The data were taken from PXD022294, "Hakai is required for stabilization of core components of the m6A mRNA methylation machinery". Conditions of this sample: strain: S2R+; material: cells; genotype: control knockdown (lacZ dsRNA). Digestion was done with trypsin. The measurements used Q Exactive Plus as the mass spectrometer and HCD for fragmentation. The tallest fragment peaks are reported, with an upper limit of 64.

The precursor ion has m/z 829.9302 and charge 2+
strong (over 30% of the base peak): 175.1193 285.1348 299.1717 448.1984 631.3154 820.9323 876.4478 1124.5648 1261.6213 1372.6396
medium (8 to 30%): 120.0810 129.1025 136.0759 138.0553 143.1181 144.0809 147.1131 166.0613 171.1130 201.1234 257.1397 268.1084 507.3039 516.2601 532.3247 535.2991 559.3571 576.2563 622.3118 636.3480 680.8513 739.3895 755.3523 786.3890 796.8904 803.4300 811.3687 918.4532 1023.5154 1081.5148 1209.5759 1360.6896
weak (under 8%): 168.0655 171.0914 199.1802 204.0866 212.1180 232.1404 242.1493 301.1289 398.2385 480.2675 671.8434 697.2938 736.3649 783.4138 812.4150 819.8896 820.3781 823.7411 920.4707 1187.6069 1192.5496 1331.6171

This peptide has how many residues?
It contains 14 residues.

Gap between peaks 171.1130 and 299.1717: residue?
They sit 128.0587 apart, and that matches glutamine (Q) (residue mass 128.0586).

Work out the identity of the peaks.
175.1193 y1 +R, 739.3895 y6, 876.4478 y7 +H, 1023.5154 y8 +F, 1124.5648 y9 +T, 1261.6213 y10 +H, 631.3154 y10++, 1360.6896 y11 +V, 680.8513 y11++, 171.1130 b2 +GL, 299.1717 b3 +Q, 398.2385 b4 +V, 535.2991 b5 +H, 636.3480 b6 +T, 783.4138 b7 +F, 920.4707 b8 +H, 622.3118 y10-H2O++, 671.8434 y11-H2O++, 736.3649 y12-NH3++, 143.1181 a2, 507.3039 a5, 820.9323 precursor-H2O++, 242.1493 LQ internal, 120.0810 immonium F

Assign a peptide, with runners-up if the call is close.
{"GLQVHTFHGNFFVR": "99%"}
Further peaks fit a co-eluting peptide: FHYQYDEDTILGR (2+, m/z 828.89): 232.1404 y2, 285.1348 b2, 448.1984 b3, 559.3571 y5, 576.2563 b4, 803.4300 y7, 918.4532 y8, 1081.5148 y9, 1209.5759 y10, 1372.6396 y11